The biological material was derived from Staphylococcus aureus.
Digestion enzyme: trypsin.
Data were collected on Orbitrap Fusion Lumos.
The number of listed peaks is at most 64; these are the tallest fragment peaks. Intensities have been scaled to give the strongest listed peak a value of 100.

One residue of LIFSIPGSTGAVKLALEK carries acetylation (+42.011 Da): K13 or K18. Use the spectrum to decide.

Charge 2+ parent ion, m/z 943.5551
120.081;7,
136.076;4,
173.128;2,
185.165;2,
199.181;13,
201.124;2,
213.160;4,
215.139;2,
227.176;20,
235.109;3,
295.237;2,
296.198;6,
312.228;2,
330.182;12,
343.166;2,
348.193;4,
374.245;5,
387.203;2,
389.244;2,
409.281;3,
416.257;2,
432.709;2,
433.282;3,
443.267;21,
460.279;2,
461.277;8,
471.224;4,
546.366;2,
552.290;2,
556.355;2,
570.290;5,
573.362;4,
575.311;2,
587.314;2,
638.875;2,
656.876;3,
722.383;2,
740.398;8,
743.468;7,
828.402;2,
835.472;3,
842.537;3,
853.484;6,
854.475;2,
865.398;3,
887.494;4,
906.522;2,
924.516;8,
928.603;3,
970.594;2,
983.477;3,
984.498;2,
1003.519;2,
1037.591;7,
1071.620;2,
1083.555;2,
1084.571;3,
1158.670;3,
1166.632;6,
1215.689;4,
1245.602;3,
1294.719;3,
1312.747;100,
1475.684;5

The ion evidence from y3 at 389.244, y4 at 460.279 and y5 at 573.362 matches a modified K13 and not a modification on K18. Position of the modification: K13. Written out: LIFSIPGSTGAVK(+42.01)LALEK.

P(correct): 0.90
Labelled peaks:
ion	m/z
y3	389.24
y4	460.28
y5	573.36
y6	743.47
y7	842.54
y9	970.59
y11	1158.67
y12	1215.69
y13	1312.75
y13 2+	656.88
b2	227.18
b3	374.25
b4	461.28
b4-H2O	443.27
b5-H2O	556.36
a2	199.18
a4	433.28
int SI-CO	173.13
int SI	201.12
int FS	235.11
int IFS-H2O	330.18
int IFS	348.19
int PGSTGA	471.22
immonium F	120.08